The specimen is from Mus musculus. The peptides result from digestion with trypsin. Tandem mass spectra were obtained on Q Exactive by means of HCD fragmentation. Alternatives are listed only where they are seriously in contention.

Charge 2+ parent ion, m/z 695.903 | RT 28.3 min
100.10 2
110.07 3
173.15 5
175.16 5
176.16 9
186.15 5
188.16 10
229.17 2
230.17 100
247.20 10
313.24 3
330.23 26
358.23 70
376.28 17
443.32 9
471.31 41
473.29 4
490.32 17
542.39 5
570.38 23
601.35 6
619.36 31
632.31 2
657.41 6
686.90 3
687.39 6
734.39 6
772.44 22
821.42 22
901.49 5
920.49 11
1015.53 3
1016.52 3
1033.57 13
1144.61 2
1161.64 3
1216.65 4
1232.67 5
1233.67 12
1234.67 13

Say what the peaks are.
230.17 [tag ion] | 330.23 [a1] | 358.23 [b1] | 376.28 [y1] | 443.32 [a2] | 471.31 [b2] | 473.29 [y2-17] | 490.32 [y2] | 542.39 [a3] | 570.38 [b3] | 601.35 [y3-18] | 619.36 [y3] | 657.41 [b4] | 686.90 [precursor-18^2] | 687.39 [precursor-17^2] | 734.39 [y4] | 772.44 [b5] | 821.42 [y5] | 901.49 [b6] | 920.49 [y6] | 1015.53 [b7] | 1033.57 [y7]

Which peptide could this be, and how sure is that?
[TMT6plex]-QLVSDENK[TMT6plex], almost certain

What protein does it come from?
Large ribosomal subunit protein uL3m (Mrpl3, Q99N95), residues 63 to 70.

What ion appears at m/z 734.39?
The ion y4 gives the peak at m/z 734.39; it corresponds to the last 4 residues (DENK), charge 1+.

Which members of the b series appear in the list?
b1, b2, b3, b4, b5, b6 and b7.

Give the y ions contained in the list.
y1, y2, y3, y4, y5, y6 and y7.